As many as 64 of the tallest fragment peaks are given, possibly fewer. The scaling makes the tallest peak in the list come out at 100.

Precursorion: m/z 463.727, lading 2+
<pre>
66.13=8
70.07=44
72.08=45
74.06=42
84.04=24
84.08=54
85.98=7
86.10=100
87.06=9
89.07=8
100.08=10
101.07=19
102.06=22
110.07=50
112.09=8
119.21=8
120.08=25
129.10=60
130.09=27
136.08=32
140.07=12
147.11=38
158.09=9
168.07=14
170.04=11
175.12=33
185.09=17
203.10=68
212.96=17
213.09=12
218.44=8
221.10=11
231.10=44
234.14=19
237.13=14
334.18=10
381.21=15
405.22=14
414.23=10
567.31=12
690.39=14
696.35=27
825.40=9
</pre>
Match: TEESVFSK
Assignment confidence: 0.99
PTMs: none; Molecular formula: C40H63N9O16; Calculated monoisotopic mass: 925.4393 Da; Matched intensity: 53%; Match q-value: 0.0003; Protein: Glomulin, FKBP associated protein (GLMN, E1BA27); Position in protein: 328-335; Organism: Bos taurus
Fragment assignments:
  72.08 Imm-V
  74.06 a1
  84.04 Imm-E-H2O
  84.08 Imm-K-NH3
  102.06 Imm-E
  120.08 Imm-F
  129.10 y1-H2O
  130.09 y1-NH3
  147.11 y1
  203.10 a2
  213.09 b2-H2O
  231.10 b2
  234.14 y2
  334.18 int(SVF)
  381.21 y3
  567.31 y5
  696.35 y6
  825.40 y7

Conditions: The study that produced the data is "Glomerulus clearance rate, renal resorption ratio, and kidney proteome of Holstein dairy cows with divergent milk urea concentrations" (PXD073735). The sample material stems from Bos taurus. Experimental condition: strain: German Holstein; material: kidney cortex and medulla; medium: total mixed ration, 15% crude protein. Proteins were cut into peptides with trypsin. Tandem mass spectra were obtained on Q Exactive HF.